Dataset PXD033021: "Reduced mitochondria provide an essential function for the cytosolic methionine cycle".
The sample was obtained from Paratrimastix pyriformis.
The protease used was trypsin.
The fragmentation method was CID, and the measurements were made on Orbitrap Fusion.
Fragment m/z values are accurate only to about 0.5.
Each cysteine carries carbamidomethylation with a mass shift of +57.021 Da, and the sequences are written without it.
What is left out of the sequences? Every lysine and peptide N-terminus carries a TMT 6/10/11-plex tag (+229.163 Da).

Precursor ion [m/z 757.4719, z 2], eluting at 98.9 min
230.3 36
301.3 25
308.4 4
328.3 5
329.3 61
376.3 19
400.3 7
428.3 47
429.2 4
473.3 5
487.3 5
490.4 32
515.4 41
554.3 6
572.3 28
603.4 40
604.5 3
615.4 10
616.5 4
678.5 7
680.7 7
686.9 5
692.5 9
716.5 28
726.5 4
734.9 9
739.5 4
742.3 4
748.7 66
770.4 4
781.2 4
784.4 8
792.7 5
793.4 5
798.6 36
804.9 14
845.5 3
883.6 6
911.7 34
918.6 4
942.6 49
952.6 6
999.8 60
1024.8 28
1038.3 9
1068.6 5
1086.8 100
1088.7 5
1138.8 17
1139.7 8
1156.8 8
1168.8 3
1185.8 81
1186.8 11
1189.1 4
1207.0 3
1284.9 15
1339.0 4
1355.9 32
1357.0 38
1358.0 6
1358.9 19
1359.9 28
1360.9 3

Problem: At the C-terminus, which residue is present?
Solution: K, lysine.

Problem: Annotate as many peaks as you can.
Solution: y1 +K 376.3, y2 +N 490.4, y3 +L 603.4, y4 +I 716.5, y5 +E 845.5, y6 +P 942.6, y7 +G 999.8, y8 +S 1086.8, y9 +V 1185.8, b1 +V 329.3, b2 +V 428.3, b3 +S 515.4, b4 +G 572.3, b6 +PE 798.6, b7 +I 911.7, b8 +L 1024.8, b9 +N 1138.8, y2-NH3 473.3, y8-H2O 1068.6, y9-NH3 1168.8, b4-H2O 554.3, a1 301.3, a2 400.3, a3 487.3, a7 883.6, parent-H2O²⁺ 748.7, b2+i 429.2, y3+i 604.5, b9+i 1139.7, y9+i 1186.8

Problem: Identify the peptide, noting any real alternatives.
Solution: VVSGPEILNK
Estimated confidence: secure
Other contenders: n/a